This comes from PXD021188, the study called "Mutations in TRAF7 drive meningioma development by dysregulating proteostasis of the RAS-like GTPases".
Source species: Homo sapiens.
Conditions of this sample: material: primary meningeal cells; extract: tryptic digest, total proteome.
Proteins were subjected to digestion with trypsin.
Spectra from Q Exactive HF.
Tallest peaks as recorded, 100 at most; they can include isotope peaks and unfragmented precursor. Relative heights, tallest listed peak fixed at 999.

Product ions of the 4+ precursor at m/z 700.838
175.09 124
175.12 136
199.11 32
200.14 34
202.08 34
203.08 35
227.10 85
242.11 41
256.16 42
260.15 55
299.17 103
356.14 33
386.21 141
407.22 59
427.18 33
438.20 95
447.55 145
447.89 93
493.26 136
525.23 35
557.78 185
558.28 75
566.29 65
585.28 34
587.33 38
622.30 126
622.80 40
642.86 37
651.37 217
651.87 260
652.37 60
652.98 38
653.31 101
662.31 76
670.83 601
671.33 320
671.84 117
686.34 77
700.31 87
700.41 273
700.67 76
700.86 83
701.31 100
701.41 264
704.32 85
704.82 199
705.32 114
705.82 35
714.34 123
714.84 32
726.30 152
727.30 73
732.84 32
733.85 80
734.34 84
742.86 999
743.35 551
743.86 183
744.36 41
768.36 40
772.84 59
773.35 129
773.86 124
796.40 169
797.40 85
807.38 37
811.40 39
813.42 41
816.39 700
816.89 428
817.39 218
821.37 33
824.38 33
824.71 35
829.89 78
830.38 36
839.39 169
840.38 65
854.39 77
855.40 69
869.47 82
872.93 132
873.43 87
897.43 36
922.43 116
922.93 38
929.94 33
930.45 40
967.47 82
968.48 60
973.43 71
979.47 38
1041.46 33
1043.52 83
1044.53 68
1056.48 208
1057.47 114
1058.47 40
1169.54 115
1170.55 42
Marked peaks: 742.86 is y14²⁺ | 816.39 is y15²⁺ | 670.83 is y12²⁺ | 743.35 is y14²⁺+i | 816.89 is y15²⁺+i | 671.33 is y12²⁺+i | 817.39 is y15²⁺+2i | 1056.48 is b11 | 557.78 is y10²⁺ | 743.86 is y14²⁺+2i | 796.40 is y7-NH3 | 447.55 is y12³⁺ | 386.21 is y3 | 175.12 is y1 | 493.26 is y9²⁺ | 872.93 is y16²⁺ | 622.30 is y11²⁺ | 175.09 is a2 | 714.34 is y13²⁺ | 671.84 is y12²⁺+2i | 1169.54 is b12 | 1057.47 is b11+i | 438.20 is int(PPGGE) | 447.89 is y12³⁺+i | 873.43 is y16²⁺+i | 797.40 is y7-NH3+i | 227.10 is int(PE) | 734.34 is y14-NH3²⁺ | 733.85 is y14-H2O²⁺ | 662.31 is y12-NH3²⁺ | 558.28 is y10²⁺+i | 407.22 is y7²⁺ | 1170.55 is b12+i | 744.36 is y14²⁺+3i | 242.11 is int(GSP) | 813.42 is y7 | 930.45 is y17²⁺+i | 1058.47 is b11+2i | 768.36 is b8 | 622.80 is y11²⁺+i | 807.38 is y15-H2O²⁺ | 897.43 is y8-NH3 | 203.08 is b2 | 525.23 is int(PPGGES) | 202.08 is int(SN) | 585.28 is b12²⁺ | 929.94 is y17²⁺ | 356.14 is int(PEE) | 199.11 is int(TP) | 714.84 is y13²⁺+i
Ranking:
* AMKPPGGESSNLFGSPEEATPSSRPNR: 99%
Mods: none
Formula: C117H186N36O42S
Explained intensity: 63%
Bond coverage: 14 of 26
Species: Homo sapiens
Precursor neutral mass: 2799.323 Da